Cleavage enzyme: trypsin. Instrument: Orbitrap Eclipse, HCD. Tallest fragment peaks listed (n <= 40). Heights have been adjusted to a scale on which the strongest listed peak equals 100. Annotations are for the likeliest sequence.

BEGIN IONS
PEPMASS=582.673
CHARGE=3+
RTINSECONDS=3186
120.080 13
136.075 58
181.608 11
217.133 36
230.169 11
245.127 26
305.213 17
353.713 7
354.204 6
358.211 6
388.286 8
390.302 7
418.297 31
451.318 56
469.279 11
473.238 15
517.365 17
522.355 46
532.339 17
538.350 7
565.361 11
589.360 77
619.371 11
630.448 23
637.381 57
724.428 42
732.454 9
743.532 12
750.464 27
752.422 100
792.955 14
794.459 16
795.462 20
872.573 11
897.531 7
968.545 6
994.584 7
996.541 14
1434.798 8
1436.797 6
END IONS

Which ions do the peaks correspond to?
y1 +K(tmtpro) 451.318
y2 +A 522.355
y3 +D 637.381
y4 +L 750.464
y5 +F 897.531
y6 +P 994.584
b1 +(tmtpro)-L 418.297
b2 +N 532.339
b3 +G 589.360
b4 +Y 752.422
b6 +PF 996.541
y3-H2O 619.371
y4-H2O 732.454
a1 390.302
a4 724.428
a6 968.545
int(PF-CO) 217.133
int(PF) 245.127
int(PFL) 358.211
int(PFLD) 473.238
Imm-F 120.080
Imm-Y 136.075
tag ion 305.213

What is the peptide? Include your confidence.
(tmtpro)-LNGYPFLDAK(tmtpro) - 99%

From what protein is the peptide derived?
H(+)/Cl(-) exchange transporter 3 (CLCN3, P51790), residues 636 to 645.

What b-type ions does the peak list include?
b1, b2, b3, b4 and b6.